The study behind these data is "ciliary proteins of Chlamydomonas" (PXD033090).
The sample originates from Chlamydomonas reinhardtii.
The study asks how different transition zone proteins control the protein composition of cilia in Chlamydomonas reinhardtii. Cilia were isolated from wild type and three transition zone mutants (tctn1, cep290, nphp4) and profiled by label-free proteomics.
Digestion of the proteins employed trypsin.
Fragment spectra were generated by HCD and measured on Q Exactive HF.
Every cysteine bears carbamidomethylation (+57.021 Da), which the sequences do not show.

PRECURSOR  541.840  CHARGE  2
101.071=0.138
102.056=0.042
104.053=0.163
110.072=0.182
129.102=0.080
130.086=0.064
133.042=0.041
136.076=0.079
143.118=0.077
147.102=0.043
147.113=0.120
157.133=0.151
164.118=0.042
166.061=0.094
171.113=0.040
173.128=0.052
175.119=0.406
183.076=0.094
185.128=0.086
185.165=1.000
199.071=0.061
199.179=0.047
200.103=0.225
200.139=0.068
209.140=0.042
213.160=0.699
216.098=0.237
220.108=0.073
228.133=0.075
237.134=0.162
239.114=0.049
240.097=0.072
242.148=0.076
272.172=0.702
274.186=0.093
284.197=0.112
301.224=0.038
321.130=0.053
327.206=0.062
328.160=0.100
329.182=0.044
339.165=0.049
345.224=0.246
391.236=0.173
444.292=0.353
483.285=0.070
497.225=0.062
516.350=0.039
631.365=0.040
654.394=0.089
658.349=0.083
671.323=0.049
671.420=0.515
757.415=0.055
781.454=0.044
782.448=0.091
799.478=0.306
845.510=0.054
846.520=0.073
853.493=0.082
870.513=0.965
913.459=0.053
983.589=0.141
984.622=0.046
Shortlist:
1. VLAQQVVAVR	0.99
Modifications: none
Elemental formula: C48H87N15O13
Calculated monoisotopic mass: 1081.6608 Da
Intensity explained: 62%
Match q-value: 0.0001
Protein: Uncharacterized protein (CHLRE_13g567363v5, A0A2K3CZD8)
Position in protein: 247-256
Organism: Chlamydomonas reinhardtii
Order taken from the database: Q5-V6
Fragment assignments:
101.071=0.138 "imm(Q)"
102.056=0.042 "n/a"
104.053=0.163 "n/a"
110.072=0.182 "n/a"
129.102=0.080 "n/a"
130.086=0.064 "n/a"
133.042=0.041 "n/a"
136.076=0.079 "n/a"
143.118=0.077 "VA-CO internal"
147.102=0.043 "n/a"
147.113=0.120 "n/a"
157.133=0.151 "LA-CO internal"
164.118=0.042 "n/a"
166.061=0.094 "n/a"
171.113=0.040 "VA internal"
173.128=0.052 "n/a"
175.119=0.406 "y1"
183.076=0.094 "n/a"
185.128=0.086 "LA internal"
185.165=1.000 "a2"
199.071=0.061 "n/a"
199.179=0.047 "n/a"
200.103=0.225 "AQ internal"
200.139=0.068 "QV-CO internal"
209.140=0.042 "n/a"
213.160=0.699 "b2"
216.098=0.237 "n/a"
220.108=0.073 "n/a"
228.133=0.075 "QV internal"
237.134=0.162 "n/a"
239.114=0.049 "n/a"
240.097=0.072 "n/a"
242.148=0.076 "n/a"
272.172=0.702 "n/a"
274.186=0.093 "y2"
284.197=0.112 "b3"
301.224=0.038 "n/a"
321.130=0.053 "n/a"
327.206=0.062 "n/a"
328.160=0.100 "AQQ internal"
329.182=0.044 "n/a"
339.165=0.049 "n/a"
345.224=0.246 "y3"
391.236=0.173 "n/a"
444.292=0.353 "y4"
483.285=0.070 "n/a"
497.225=0.062 "n/a"
516.350=0.039 "n/a"
631.365=0.040 "n/a"
654.394=0.089 "y6-NH3"
658.349=0.083 "n/a"
671.323=0.049 "n/a"
671.420=0.515 "y6"
757.415=0.055 "n/a"
781.454=0.044 "n/a"
782.448=0.091 "y7-NH3"
799.478=0.306 "y7"
845.510=0.054 "n/a"
846.520=0.073 "n/a"
853.493=0.082 "y8-NH3"
870.513=0.965 "y8"
913.459=0.053 "n/a"
983.589=0.141 "y9"
984.622=0.046 "n/a"